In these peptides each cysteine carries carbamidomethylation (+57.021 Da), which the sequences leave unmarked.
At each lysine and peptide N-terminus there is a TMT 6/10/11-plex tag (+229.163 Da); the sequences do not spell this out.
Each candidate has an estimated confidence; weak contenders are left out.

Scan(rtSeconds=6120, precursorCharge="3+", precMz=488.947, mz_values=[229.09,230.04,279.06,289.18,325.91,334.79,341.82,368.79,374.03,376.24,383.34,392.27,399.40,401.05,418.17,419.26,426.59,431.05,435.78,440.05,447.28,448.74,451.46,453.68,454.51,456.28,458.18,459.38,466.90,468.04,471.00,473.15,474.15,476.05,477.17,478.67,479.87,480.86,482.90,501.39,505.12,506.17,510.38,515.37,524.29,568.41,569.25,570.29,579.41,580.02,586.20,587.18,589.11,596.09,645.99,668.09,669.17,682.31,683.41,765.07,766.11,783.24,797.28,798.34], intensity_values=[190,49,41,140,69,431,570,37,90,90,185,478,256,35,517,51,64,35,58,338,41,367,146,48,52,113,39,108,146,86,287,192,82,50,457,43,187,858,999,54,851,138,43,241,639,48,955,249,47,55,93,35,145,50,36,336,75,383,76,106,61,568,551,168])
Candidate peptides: {"LLIIDYSENR": "99%"}
Elemental formula: C63[13C]4H110N15[15N]O20; Bond coverage: 7 of 9; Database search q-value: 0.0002; Protein match: Plexin-A2 (Plxna2, P70207); Position in protein: 116-125; Organism: Mus musculus; Observed mass: 1463.819 Da; Residues whose order the peaks leave open: L1-L2, N9-R10
Interpreted peaks:
  289.18 y(2)
  334.79 y(5)^2
  392.27 y(6)^2
  399.40 b(5)^2
  401.05 y(3)-NH3
  418.17 y(3)
  419.26 y(3) 13C
  448.74 y(7)^2
  456.28 b(2)
  480.86 b(6)^2
  482.90 precursor-H2O^3
  505.12 y(4)
  506.17 y(4) 13C
  515.37 b(7)-H2O^2
  524.29 b(7)^2
  569.25 b(3)
  570.29 b(3) 13C
  589.11 b(8)^2
  668.09 y(5)
  669.17 y(5) 13C
  682.31 b(4)
  683.41 b(4) 13C
  783.24 y(6)
  797.28 b(5)
  798.34 b(5) 13C

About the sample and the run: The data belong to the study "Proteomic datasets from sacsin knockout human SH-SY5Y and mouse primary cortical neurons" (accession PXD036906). This sample is of Mus musculus origin. Cleaved with trypsin. Note that fragmentation was by CID. The fragment scans are low resolution (about ±0.5 m/z).